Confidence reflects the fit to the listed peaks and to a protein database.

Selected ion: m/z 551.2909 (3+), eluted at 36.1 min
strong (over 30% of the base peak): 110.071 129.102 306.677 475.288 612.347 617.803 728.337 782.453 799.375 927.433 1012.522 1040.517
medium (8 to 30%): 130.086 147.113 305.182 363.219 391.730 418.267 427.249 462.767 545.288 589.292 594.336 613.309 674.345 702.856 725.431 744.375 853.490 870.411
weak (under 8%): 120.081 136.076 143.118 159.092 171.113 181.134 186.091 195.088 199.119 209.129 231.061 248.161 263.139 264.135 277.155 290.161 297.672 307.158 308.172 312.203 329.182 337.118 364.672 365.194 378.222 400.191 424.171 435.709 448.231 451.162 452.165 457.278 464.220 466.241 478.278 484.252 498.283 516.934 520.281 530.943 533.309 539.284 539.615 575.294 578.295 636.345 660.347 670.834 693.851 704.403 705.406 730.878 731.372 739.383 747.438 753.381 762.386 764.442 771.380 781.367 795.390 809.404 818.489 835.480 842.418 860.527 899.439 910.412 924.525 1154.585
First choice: [Acetyl]-RLWDDAAGIHGLGTK
P(correct): 0.85
Modifications: acetylation on the N-terminus; Theoretical neutral mass: 1650.8478 Da; Precursor error: +1.9 ppm; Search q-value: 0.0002
Assignments: 728.337 (b5); 927.433 (b8); 612.347 (y6); 799.375 (b6); 475.288 (y5); 306.677 (y6(2+)); 1040.517 (b9); 782.453 (y8); 129.102 (y1-H2O); 617.803 (b11(2+)); 110.071 (Imm-H); 1012.522 (a9); 702.856 (b13(2+)); 853.490 (y9); 391.730 (y8(2+)); 147.113 (y1); 613.309 (b4); 130.086 (y1-NH3); 589.292 (b10(2+)); 545.288 (p-H2O(3+)); 427.249 (y9(2+)); 744.375 (b14-H2O(2+)); 870.411 (b7); 462.767 (y10(2+)); 594.336 (y6-H2O); 305.182 (y3); 674.345 (b12(2+)); 363.219 (y7(2+)); 725.431 (y7); 418.267 (y4); 842.418 (a7); 498.283 (b3); 308.172 (internal-GIH); 365.194 (internal-GIHG); 753.381 (b14(2+)); 400.191 (b6(2+)); 520.281 (y11(2+)); 364.672 (b5(2+)); 457.278 (y5-H2O); 143.118 (internal-GI-CO); 670.834 (y13(2+)); 248.161 (y2); 171.113 (internal-GI); 231.061 (internal-DD); 195.088 (internal-HG); 899.439 (a8); 435.709 (b7(2+)); 764.442 (y8-H2O); 924.525 (y10); 159.092 (Imm-W); 464.220 (b8(2+)); 307.158 (b4(2+)); 781.367 (b6-H2O); 771.380 (a6); 910.412 (b8-NH3); 693.851 (b13-H2O(2+)); 329.182 (internal-GLGT); 297.672 (y6-H2O(2+)); 835.480 (y9-H2O); 1154.585 (y12); 312.203 (b2); 199.119 (b1)

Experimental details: Origin (species): Prevotella intermedia ATCC 25611 = DSM 20706. Experimental condition: strain: ATCC 25611. The digesting enzyme was trypsin. Instrument | Orbitrap Fusion Lumos.